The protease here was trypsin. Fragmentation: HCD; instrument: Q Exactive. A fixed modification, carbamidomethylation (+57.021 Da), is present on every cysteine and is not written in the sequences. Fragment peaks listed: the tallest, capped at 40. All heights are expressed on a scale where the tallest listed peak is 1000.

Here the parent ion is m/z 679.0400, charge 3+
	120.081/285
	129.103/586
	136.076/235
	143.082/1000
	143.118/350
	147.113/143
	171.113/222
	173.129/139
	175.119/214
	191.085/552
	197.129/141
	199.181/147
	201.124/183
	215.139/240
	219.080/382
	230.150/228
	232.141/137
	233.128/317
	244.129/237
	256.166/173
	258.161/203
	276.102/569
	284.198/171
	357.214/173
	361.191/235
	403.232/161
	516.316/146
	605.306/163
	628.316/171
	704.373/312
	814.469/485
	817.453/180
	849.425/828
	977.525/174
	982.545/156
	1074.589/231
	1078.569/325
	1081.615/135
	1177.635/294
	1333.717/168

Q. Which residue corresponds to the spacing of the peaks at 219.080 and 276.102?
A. Delta = 57.022; match: glycine (G) (residue mass 57.021).

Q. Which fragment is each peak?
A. 175.119 y_1+, 232.141 y_2+, 605.306 y_5+, 849.425 y_7+, 977.525 y_8+, 1078.569 y_9+, 1177.635 y_10+, 1333.717 y_12+, 219.080 b_2+, 276.102 b_3+, 191.085 a_2+, 256.166 int. VGV, 284.198 int. GIL, 357.214 int. TVGV, 120.081 imm(F)

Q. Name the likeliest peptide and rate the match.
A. SMGILTVGVVTKPFPFEGR
Match probability: 99%

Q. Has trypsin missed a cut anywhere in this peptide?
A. No missed sites.

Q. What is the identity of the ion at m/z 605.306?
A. m/z 605.306: y_5+, the last 5 residues (PFEGR), charge 1+.